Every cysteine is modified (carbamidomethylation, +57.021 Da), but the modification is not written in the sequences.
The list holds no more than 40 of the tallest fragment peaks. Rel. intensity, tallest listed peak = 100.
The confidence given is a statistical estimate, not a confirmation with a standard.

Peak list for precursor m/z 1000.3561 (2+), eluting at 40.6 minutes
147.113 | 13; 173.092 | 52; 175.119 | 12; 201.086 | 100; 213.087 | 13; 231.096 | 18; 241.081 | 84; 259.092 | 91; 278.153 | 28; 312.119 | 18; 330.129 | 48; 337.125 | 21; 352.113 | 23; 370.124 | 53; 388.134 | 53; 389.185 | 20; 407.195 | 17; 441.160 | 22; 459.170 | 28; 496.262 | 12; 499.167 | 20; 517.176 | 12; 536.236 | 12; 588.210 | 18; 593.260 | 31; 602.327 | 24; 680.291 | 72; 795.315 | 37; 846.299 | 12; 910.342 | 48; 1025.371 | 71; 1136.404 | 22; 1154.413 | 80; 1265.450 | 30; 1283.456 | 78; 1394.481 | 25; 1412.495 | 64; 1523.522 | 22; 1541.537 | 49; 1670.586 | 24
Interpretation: AEEEEEEEDDDSGEEMK
ID confidence: very high
Elemental formula: C76H114N18O43S
Calculated monoisotopic mass: 1998.7008 Da
Precursor error: -1.6 ppm
Cleavages seen: 15 of 16
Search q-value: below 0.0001
Neutral mass: 1998.698 Da
Order taken from the database: A1-E2
What each peak is:
147.11,y1
173.09,a2
201.09,b2
231.10,internal EE-CO
241.08,internal EE-H2O
259.09,internal EE
278.15,y2
312.12,b3-H2O
330.13,b3
370.12,internal EEE-H2O
388.13,internal EEE
389.19,y3-H2O
407.20,y3
441.16,b4-H2O
459.17,b4
517.18,internal EEEE
536.24,y4
588.21,b5
593.26,y5
680.29,y6
795.32,y7
846.30,b7
910.34,y8
1025.37,y9
1136.40,y10-H2O
1154.41,y10
1265.45,y11-H2O
1283.46,y11
1394.48,y12-H2O
1412.50,y12
1523.52,y13-H2O
1541.54,y13
1670.59,y14

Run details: Organisms in this study: Macaca mulatta and Rattus norvegicus. Experimental condition: material: dorsolateral prefrontal cortex; time: 19.5 years of age; age group: aged, low tau phosphorylation; extract: heat-stable fraction, TiO2 phosphopeptide enrichment. Digestion enzyme: trypsin. Instrument | Q Exactive.